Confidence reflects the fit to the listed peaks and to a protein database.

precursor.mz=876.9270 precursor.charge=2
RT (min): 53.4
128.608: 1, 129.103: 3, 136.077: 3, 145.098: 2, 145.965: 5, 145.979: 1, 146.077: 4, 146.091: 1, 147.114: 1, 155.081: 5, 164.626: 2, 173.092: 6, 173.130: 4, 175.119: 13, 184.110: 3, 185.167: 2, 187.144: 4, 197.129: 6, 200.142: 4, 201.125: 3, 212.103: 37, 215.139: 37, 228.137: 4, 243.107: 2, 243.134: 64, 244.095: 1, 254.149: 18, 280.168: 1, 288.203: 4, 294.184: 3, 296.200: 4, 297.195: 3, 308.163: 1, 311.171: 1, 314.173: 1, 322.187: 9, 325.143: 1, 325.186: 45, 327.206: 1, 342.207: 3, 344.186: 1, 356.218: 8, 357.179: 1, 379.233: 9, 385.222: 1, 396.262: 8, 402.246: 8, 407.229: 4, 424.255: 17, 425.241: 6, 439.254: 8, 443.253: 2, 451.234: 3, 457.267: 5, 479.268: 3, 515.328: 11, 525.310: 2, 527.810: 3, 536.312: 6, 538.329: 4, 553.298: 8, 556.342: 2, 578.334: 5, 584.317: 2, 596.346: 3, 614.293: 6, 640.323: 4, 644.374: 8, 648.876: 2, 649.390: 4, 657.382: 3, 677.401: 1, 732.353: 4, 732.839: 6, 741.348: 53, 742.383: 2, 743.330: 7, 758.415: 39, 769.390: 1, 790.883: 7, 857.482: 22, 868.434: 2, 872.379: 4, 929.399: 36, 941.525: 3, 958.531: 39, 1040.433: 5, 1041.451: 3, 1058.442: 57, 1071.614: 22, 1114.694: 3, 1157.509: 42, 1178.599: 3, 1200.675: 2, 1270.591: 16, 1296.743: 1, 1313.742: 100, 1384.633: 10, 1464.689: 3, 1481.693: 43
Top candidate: ATVPNLVEGEEYEFR [99%]
PTMs: none | Elemental formula: C78H117N19O27 | Calculated mass: 1751.8366 Da | Precursor mass error: +1.6 ppm | Intensity explained: 43% | Cleavages seen: 13 of 14 | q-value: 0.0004 | Source protein: non-specific serine/threonine protein kinase (PSYICH_LOCUS4557, A0A9P0CR31) | Protein's organism: Psylliodes chrysocephalus | Measured neutral mass: 1751.839 Da | Residues the ladder does not order: A1-T2
Ions assigned:
ion	m/z
y8	1058.442
y12++	741.348
internal PNL	325.186
y12	1481.693
y9	1157.509
y7	929.399
b3-H2O	254.149
internal VPNL	424.255
y10	1270.591
y1	175.119
y11	1384.633
y2	322.187
internal PNLVE	553.298
y13++	790.883
y5	743.330
y12-NH3++	732.839
b2	173.092
y4	614.293
b6-H2O	578.334
y8-H2O	1040.433
b2-H2O	155.081
y6	872.379
y3	451.234
immonium Y	136.077
b6	596.346
a2	145.098
internal VPN	311.171
b7-H2O	677.401

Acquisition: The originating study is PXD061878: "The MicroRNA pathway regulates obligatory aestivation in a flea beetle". The sample is from Psylliodes chrysocephalus. Recorded for this sample: material: whole body, adult females (pool of 4). Protease: trypsin. Fragmentation: HCD; instrument: Q Exactive.